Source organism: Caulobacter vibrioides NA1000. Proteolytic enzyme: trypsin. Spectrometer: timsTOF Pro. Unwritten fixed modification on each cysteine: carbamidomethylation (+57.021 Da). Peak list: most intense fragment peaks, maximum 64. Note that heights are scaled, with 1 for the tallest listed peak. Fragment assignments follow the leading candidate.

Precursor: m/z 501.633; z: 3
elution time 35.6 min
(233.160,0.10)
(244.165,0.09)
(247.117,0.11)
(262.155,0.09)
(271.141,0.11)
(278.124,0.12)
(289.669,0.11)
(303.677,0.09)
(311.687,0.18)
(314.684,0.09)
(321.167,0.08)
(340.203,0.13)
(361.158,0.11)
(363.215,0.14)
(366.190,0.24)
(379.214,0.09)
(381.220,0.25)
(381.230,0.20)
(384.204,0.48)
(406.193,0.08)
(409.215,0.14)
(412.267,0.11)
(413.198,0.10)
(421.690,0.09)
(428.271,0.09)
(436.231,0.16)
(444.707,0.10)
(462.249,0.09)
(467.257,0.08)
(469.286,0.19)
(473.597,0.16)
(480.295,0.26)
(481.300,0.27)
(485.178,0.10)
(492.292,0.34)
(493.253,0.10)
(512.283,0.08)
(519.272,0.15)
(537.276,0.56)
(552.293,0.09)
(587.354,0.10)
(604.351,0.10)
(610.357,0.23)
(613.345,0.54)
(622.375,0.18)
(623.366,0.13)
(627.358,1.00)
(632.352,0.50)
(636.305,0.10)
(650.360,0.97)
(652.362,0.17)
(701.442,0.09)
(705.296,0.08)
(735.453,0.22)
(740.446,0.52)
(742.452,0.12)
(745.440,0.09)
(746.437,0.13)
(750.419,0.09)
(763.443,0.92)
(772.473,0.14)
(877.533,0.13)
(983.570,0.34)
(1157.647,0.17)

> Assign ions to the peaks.
244.17: y2
381.22: y3
480.30: y4
627.36: y5
740.45: y6
379.21: b4
436.23: b5
537.28: b6
650.36: b7
763.44: b8
363.22: y3-H2O
622.38: y11-H2O^2+
519.27: b6-H2O
632.35: b7-H2O
745.44: b8-H2O
735.45: a8
384.20: int. FVH

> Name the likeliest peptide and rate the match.
IGAHGTLIIFVHPK
Estimated probability: 99%

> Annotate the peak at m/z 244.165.
The m/z 244.165 peak is y2, meaning the last 2 residues (PK), charge 1+.

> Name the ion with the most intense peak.
The signal at m/z 627.358 is annotated y5: the last 5 residues (FVHPK), charge 1+.

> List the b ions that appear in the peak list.
b4, b5, b6, b7 and b8.

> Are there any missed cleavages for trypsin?
No.